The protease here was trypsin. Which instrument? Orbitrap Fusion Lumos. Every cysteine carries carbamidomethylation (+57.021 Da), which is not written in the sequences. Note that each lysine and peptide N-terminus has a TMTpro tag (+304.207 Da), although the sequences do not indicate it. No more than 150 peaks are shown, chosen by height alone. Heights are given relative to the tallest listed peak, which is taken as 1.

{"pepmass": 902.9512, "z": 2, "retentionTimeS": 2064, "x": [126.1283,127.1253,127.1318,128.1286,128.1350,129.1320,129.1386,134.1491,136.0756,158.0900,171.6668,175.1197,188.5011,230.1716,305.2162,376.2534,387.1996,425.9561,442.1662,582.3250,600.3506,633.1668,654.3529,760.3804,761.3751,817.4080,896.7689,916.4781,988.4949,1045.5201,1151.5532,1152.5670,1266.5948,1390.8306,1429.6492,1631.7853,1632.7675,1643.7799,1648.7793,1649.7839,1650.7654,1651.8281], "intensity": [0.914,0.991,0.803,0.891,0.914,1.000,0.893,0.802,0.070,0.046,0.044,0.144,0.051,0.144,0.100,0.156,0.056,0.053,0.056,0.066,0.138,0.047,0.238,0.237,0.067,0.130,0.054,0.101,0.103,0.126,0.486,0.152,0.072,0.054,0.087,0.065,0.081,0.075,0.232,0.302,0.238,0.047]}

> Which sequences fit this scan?
AYDYVECPVTGAR
Certainty: 0.99

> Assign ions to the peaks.
126.1283 = reporter ion | 127.1253 = reporter ion | 127.1318 = reporter ion | 128.1286 = reporter ion | 128.1350 = reporter ion | 129.1320 = reporter ion | 129.1386 = reporter ion | 134.1491 = reporter ion | 136.0756 = Y immonium | 175.1197 = y1 | 305.2162 = cleaved tag | 376.2534 = b1 | 387.1996 = y4-NH3 | 442.1662 = internal-YDY | 600.3506 = y6 | 760.3804 = y7 | 817.4080 = b4 | 916.4781 = b5 | 988.4949 = y9 | 1045.5201 = b6 | 1151.5532 = y10 | 1266.5948 = y11 | 1429.6492 = y12

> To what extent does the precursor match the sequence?
The computed m/z is 902.9466; the error is therefore +5.1 ppm.

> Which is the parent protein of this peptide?
Holocytochrome c-type synthase (Hccs, P53702), residues 64 to 76.

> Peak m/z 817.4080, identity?
m/z: 817.4080 | Ion: b4 | Description: the first 4 residues (AYDY), charge 1+

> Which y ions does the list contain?
y1, y6, y7, y9, y10, y11 and y12.